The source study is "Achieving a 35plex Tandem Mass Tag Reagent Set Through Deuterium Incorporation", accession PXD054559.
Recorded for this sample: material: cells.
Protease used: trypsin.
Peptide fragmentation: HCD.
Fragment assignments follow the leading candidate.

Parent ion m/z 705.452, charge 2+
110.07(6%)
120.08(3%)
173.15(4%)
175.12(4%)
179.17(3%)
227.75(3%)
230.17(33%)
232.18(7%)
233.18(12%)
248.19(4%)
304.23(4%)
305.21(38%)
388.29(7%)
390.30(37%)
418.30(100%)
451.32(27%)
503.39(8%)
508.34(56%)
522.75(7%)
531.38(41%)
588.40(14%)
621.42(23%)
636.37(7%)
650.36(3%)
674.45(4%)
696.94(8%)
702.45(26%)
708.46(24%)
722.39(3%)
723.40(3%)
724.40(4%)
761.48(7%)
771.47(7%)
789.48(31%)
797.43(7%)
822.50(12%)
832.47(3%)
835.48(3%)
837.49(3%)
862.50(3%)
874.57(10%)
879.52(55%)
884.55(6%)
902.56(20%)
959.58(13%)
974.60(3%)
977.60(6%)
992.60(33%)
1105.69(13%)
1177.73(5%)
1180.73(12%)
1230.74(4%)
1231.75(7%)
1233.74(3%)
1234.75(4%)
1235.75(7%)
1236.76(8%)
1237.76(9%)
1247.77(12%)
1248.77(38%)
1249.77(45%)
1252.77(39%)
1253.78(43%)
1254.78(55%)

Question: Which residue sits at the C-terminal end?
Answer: Lysine, written K.

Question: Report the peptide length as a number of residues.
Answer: Residues: 8.

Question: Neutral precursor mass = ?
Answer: (m/z − 1.00728) × 2 = 1408.889 Da.

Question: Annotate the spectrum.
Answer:
- y1, 451.32
- y2, 508.34
- y3, 621.42
- y4, 708.46
- y5, 822.50
- y6, 879.52
- y7, 992.60
- b1, 418.30
- b2, 531.38
- b3, 588.40
- b4, 702.45
- b5, 789.48
- b6, 902.56
- b7, 959.58
- y6-17, 862.50
- y7-18, 974.60
- b5-18, 771.47
- b6-18, 884.55
- a1, 390.30
- a2, 503.39
- a4, 674.45
- a5, 761.48
- a6, 874.57
- precursor-17^2, 696.94
- cleaved tag, 305.21

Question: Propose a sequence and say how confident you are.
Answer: (+304.21)-LIGNSLGK(+304.21) - 0.99

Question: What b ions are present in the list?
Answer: b1, b2, b3, b4, b5, b6 and b7.

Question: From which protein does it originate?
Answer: Rab3 GTPase-activating protein catalytic subunit (RAB3GAP1, Q15042), residues 39 to 46.

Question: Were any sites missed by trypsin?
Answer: No missed cleavages.

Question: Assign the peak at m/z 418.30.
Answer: The peak at m/z 418.30 comes from b1, that is, the first residue (L), charge 1+.